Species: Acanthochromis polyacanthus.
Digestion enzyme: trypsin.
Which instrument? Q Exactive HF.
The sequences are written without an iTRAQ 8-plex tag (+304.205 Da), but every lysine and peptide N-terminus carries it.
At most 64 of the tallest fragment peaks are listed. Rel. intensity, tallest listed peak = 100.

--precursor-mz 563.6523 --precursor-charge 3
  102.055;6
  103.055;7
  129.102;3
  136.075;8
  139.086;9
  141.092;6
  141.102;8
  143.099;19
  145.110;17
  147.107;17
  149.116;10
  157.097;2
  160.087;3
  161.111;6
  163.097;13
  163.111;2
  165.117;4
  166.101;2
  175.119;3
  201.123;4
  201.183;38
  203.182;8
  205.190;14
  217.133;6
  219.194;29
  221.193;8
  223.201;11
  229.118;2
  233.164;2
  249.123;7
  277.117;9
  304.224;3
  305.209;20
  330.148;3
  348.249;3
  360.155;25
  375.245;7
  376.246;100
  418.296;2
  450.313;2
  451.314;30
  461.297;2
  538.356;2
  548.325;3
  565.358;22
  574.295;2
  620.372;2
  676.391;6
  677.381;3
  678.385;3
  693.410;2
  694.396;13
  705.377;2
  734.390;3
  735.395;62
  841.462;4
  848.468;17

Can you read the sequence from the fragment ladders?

The precursor has m/z 563.6523 and charge 3+, which gives a neutral mass of 1687.935 Da.

y ions, from the C-terminus, starting at water plus a proton (19.018):
y1 451.314: +432.296 = K(+304.21)
y2 565.358: +114.044 = N
y3 694.396: +129.038 = E
y4 841.462: +147.066 = F
Step from the last y ion to MH+: 847.48 = a stretch that the mass alone does not identify

In the b series, reading runs from the N-terminus and begins at a proton (1.007):
b1 376.246: +375.239 = A with the terminal +304.21
b3 620.372: +244.126 = a gap that could be F + P, or L/I + M
b4 735.395: +115.023 = D
b5 848.468: +113.073 = L/I

From these steps alone: A(244.126 Da)DLFENK. Leu and Ile weigh the same, so both are written L.

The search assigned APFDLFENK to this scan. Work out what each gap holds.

244.126 Da is PF, whose residues add up to 244.121.
Calculated mass 1687.939 Da; observed 1687.935 Da.

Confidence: 99%
Fragment assignments: imm. E (102.055), DL-CO internal (201.123), DL internal (229.118), FE-CO internal (249.123), FE internal (277.117), intact tag (305.209), a1+ (348.249), b1+ (376.246), y1+ (451.314), y2-NH3+ (548.325), y2+ (565.358), b3+ (620.372), y3-H2O+ (676.391), y3-NH3+ (677.381), y3+ (694.396), b4+ (735.395), y4+ (841.462), b5+ (848.468)